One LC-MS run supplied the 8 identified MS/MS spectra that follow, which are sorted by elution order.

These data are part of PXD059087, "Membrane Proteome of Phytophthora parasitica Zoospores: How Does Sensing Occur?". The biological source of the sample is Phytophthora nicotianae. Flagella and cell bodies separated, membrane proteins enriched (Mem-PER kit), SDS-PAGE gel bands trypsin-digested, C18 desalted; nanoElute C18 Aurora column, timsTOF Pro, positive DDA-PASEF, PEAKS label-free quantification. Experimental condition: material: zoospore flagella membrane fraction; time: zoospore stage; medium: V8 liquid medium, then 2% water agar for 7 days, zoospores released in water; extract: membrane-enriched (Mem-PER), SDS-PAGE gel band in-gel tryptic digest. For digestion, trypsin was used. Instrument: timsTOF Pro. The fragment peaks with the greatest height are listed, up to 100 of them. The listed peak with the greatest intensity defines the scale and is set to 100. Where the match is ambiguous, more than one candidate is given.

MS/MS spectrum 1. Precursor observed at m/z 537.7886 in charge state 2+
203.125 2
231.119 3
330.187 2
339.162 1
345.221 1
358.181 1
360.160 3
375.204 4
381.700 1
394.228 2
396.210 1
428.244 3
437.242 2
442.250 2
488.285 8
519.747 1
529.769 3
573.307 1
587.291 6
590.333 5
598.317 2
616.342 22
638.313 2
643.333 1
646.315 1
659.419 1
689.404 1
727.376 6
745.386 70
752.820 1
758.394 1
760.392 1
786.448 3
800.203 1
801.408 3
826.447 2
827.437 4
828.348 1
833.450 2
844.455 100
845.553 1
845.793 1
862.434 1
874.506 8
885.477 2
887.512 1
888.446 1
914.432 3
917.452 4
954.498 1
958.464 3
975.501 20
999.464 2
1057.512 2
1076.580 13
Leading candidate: VMVEQLEAR, probability 0.99
Fragment assignments: 203.125 a_2, 231.119 b_2, 330.187 b_3, 358.181 y_3-NH3, 360.160 int(MVE), 375.204 y_3, 488.285 y_4, 587.291 b_5, 616.342 y_5, 727.376 y_6-H2O, 745.386 y_6, 826.447 y_7-H2O, 827.437 y_7-NH3, 844.455 y_7, 958.464 y_8-NH3, 975.501 y_8

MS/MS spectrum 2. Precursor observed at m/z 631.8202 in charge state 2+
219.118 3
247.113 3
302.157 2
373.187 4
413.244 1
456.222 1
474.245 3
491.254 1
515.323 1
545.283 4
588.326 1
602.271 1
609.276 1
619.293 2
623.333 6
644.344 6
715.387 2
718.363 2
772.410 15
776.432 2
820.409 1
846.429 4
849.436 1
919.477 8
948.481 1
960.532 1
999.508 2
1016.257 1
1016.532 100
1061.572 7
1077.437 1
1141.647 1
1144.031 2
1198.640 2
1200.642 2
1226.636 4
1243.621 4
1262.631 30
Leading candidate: M(+15.99)VPFGAVAGQNR, probability 0.99
Fragment assignments: 219.118 a_2, 247.113 b_2, 373.187 int(PFGA), 474.245 y_4, 545.283 y_5, 619.293 b_6, 644.344 y_6, 715.387 y_7, 718.363 b_7, 772.410 y_8, 846.429 b_9, 919.477 y_9, 999.508 y_10-NH3, 1016.532 y_10, 1262.631 parent

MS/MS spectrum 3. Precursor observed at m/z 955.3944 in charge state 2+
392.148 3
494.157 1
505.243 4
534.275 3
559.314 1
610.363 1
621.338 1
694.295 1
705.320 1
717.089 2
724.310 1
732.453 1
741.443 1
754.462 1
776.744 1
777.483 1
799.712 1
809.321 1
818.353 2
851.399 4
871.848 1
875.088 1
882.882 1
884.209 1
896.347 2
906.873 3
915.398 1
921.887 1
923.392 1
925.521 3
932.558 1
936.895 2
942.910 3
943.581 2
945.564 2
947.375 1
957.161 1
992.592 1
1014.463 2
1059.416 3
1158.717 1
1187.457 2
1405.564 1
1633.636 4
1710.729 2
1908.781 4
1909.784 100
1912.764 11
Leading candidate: FEDLAM(+15.99)QYSDC(+57.02)NSGTR, probability 0.90
Fragment assignments: 392.148 b_3, 694.295 y_6, 809.321 y_7, 896.347 y_8, 923.392 parent-CH4SO++, 1059.416 y_9, 1187.457 y_10, 1405.564 y_12, 1633.636 y_14

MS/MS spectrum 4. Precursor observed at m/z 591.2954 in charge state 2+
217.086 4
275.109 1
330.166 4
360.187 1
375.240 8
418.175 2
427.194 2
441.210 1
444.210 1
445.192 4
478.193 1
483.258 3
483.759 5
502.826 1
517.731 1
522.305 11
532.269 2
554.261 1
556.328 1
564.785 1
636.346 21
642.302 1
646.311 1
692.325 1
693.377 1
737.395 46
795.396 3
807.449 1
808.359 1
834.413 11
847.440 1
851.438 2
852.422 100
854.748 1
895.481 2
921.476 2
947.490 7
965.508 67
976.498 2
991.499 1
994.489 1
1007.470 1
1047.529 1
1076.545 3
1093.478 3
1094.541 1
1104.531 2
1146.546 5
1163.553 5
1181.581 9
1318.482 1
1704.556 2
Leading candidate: SEIDTNFTVR, probability 0.99
Fragment assignments: 217.086 b_2, 330.166 b_3, 375.240 y_3, 444.210 int(IDTN), 445.192 b_4, 478.193 int(DTNF), 483.258 y_8++, 522.305 y_4, 636.346 y_5, 737.395 y_6, 834.413 y_7-H2O, 852.422 y_7, 947.490 y_8-H2O, 965.508 y_8, 1007.470 b_9, 1076.545 y_9-H2O, 1094.541 y_9, 1181.581 parent

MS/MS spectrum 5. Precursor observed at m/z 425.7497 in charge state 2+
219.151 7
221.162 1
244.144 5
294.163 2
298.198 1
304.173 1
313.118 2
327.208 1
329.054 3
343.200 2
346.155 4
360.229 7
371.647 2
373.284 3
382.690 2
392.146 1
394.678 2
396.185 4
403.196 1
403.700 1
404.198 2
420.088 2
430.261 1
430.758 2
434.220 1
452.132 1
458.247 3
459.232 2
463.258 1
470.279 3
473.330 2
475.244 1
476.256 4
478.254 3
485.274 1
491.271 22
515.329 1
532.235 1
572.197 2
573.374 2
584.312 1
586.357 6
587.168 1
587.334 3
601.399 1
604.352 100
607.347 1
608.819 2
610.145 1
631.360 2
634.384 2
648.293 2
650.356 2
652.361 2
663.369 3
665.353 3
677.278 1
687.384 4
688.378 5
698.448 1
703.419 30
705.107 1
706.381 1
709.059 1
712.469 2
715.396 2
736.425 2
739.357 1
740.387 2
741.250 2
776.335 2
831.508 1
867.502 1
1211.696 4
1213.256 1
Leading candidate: FVLMVNK, probability 0.95
Fragment assignments: 219.151 a_2, 294.163 y_5-NH3++, 343.200 y_3-NH3, 360.229 b_3, 491.271 b_4, 604.352 y_5, 703.419 y_6

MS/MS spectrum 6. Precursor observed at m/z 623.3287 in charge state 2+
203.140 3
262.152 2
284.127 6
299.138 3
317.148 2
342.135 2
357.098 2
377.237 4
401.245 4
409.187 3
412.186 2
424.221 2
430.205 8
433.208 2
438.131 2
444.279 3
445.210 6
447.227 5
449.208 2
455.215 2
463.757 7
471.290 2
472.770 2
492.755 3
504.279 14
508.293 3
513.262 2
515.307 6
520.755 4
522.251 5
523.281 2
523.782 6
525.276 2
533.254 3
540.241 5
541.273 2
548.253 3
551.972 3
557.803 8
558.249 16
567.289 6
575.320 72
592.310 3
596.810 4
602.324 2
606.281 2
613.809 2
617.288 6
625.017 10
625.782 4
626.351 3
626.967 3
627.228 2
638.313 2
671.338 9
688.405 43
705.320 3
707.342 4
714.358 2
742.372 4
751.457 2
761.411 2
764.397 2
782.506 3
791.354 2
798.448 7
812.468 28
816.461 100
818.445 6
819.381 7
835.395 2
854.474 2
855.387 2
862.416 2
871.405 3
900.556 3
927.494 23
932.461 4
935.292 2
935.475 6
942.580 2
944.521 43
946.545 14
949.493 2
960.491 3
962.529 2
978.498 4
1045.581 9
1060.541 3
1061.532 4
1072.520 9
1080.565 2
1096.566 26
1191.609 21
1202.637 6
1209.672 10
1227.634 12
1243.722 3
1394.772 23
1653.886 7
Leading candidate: (+42.01)-ASTQQIAELSR, probability 0.99
Species: Phytophthora nicotianae
Fragment assignments: 262.152 y_2, 284.127 b_3-H2O, 299.138 int(STQ-H2O), 317.148 int(STQ), 412.186 b_4-H2O, 463.757 y_8-H2O++, 472.770 y_8++, 504.279 y_4, 523.281 y_9++, 540.241 b_5-H2O, 557.803 y_10-H2O++, 558.249 b_5, 575.320 y_5, 671.338 b_6, 688.405 y_6, 742.372 b_7, 798.448 y_7-H2O, 816.461 y_7, 871.405 b_8, 927.494 y_8-NH3, 944.521 y_8, 1045.581 y_9

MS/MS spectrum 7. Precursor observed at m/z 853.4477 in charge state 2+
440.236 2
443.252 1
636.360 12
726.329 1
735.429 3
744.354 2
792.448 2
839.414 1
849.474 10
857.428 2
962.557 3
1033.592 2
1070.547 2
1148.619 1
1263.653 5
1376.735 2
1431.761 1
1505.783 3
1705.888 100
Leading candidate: TVELDDALGGVPVQHR, probability 0.99
Fragment assignments: 440.236 y_3, 443.252 b_4, 636.360 y_5, 726.329 b_7-H2O, 735.429 y_6, 744.354 b_7, 792.448 y_7, 839.414 b_8-H2O, 849.474 y_8, 857.428 b_8, 962.557 y_9, 1033.592 y_10, 1070.547 b_11, 1148.619 y_11, 1263.653 y_12, 1376.735 y_13, 1505.783 y_14, 1705.888 parent

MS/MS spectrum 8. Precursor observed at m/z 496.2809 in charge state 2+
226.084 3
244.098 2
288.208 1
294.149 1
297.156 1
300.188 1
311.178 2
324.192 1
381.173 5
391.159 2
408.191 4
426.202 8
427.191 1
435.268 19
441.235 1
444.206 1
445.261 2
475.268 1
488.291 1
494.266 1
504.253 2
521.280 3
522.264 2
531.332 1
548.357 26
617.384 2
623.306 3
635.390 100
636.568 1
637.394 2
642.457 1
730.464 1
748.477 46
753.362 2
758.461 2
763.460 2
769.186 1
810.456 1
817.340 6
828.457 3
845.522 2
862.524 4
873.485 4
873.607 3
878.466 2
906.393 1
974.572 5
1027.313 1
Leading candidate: ENISIFLR, probability 0.99
Fragment assignments: 226.084 b_2-H2O, 288.208 y_2, 426.202 b_4-H2O, 435.268 y_3, 444.206 b_4, 531.332 y_4-NH3, 548.357 y_4, 617.384 y_5-H2O, 635.390 y_5, 730.464 y_6-H2O, 748.477 y_6, 862.524 y_7